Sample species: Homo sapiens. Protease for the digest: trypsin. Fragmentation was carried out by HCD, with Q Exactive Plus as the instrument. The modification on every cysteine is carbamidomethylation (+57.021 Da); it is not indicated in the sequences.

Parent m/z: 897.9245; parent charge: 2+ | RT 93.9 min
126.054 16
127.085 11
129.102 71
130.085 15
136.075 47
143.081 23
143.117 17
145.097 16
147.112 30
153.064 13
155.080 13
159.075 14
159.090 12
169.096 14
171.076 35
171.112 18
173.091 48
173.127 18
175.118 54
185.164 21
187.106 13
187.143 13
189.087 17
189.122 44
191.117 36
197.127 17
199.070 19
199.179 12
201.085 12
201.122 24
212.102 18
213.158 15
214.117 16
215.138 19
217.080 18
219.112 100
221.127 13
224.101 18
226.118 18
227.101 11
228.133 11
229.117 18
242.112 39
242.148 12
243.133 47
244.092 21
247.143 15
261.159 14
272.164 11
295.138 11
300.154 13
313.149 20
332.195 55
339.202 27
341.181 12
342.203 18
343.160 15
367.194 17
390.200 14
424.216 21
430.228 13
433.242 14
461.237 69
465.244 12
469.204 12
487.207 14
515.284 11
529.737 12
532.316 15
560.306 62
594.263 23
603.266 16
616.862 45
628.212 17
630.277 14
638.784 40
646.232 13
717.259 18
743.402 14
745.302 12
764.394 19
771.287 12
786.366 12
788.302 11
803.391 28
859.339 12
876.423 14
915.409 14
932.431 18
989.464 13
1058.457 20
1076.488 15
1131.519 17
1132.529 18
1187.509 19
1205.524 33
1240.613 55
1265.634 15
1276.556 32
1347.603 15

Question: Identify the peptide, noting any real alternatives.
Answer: {"AFLEVNEEGSEAAASTAV": 0.99}

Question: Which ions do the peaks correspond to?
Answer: 171.112 y2-H2O; 189.122 y2; 191.117 a2; 214.117 AAA internal; 219.112 b2; 332.195 b3; 342.203 LEV internal; 343.160 EVN internal; 390.200 FLE internal; 430.228 y5-H2O; 433.242 a4; 461.237 b4; 560.306 b5; 786.366 b7-NH3; 803.391 b7; 915.409 b8-NH3; 932.431 b8; 1076.488 b10; 1187.509 b11-H2O; 1205.524 b11; 1276.556 b12; 1347.603 b13

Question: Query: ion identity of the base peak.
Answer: m/z 219.112 is b2: the first 2 residues (AF), charge 1+.